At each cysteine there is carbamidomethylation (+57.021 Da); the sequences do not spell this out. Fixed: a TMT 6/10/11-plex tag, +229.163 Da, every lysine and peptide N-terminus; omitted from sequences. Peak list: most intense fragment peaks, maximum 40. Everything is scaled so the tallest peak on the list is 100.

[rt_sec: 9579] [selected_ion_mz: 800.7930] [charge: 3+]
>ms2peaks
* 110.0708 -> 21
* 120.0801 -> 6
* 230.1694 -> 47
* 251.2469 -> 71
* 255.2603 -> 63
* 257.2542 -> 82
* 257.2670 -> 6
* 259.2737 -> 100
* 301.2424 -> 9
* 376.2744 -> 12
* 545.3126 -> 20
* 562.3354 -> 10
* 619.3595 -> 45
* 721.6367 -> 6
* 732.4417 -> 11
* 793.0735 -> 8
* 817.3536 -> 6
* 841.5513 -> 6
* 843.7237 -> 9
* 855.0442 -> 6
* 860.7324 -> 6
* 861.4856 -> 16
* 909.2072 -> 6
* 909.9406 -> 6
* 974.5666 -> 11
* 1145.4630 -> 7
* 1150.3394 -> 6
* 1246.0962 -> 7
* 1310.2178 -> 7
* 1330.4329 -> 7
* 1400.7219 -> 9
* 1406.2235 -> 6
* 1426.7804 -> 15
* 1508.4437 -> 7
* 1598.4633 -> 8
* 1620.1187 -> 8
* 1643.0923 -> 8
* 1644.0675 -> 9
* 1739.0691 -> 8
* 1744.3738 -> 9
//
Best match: VTDKVYFDIEIGGEK
Match confidence: secure, 99%
PTMs: only the fixed ones; Precursor error: +0.6 ppm; Bond coverage: 7 of 14; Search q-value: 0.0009; Precursor neutral mass: 2399.357 Da
Peak assignments:
| m/z | ion |
|---|---|
| 120.08 | Imm-F |
| 230.17 | cleaved tag |
| 301.24 | a1 |
| 376.27 | y1 |
| 545.31 | b3 |
| 562.34 | y3 |
| 619.36 | y4 |
| 732.44 | y5 |
| 861.49 | y6 |
| 974.57 | y7 |
| 1426.78 | b8 |

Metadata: Derived from Mytilus galloprovincialis. Protein digestion was performed with trypsin. Mass spectrometer used: LTQ Orbitrap Elite.